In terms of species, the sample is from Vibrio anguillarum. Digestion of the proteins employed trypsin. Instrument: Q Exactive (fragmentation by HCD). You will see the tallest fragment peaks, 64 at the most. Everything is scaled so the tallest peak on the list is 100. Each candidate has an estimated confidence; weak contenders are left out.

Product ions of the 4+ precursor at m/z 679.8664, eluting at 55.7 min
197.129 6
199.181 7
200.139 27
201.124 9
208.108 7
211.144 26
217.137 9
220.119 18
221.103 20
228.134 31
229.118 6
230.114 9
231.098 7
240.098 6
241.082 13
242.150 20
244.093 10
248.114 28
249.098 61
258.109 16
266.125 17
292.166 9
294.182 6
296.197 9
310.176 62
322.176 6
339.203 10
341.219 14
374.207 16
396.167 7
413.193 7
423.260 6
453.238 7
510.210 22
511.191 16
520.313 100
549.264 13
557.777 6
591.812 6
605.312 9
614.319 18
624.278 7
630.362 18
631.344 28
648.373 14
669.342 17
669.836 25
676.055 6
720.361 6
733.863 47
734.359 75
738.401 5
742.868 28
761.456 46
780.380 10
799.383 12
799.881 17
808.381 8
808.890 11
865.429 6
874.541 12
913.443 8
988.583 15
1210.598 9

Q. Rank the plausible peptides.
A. QHFDLRPYGLQEMLNLLQPIYK 99%

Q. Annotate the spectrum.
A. {"internal LN-CO": 200.139, "internal DL-CO": 201.124, "internal PI": 211.144, "internal LN": 228.134, "internal DL": 229.118, "internal QE-CO": 230.114, "internal QE-H2O": 240.098, "internal LQ": 242.150, "b2-H2O": 248.114, "b2-NH3": 249.098, "internal QE": 258.109, "b2": 266.125, "y2-H2O": 292.166, "y2": 310.176, "internal LQP": 339.203, "internal LNL": 341.219, "internal PIY": 374.207, "b3-NH3": 396.167, "b3": 413.193, "y3": 423.260, "b4-H2O": 510.210, "b4-NH3": 511.191, "y4": 520.313, "b9-NH3²⁺": 549.264, "b9²⁺": 557.777, "b10-H2O²⁺": 605.312, "b10²⁺": 614.319, "b5-NH3": 624.278, "y5-NH3": 631.344, "y5": 648.373, "b11-H2O²⁺": 669.342, "b11-NH3²⁺": 669.836, "b12-H2O²⁺": 733.863, "b12-NH3²⁺": 734.359, "b12²⁺": 742.868, "y6": 761.456, "b6-NH3": 780.380, "b13-H2O²⁺": 799.383, "b13-NH3²⁺": 799.881, "b13²⁺": 808.381, "y7": 874.541, "b15-NH3²⁺": 913.443, "y8": 988.583, "b10-NH3": 1210.598}

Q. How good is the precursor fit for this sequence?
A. The calculated value is m/z 679.8624, and the resulting error is +5.8 ppm.

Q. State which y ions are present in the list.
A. y2, y3, y4, y5, y6, y7 and y8.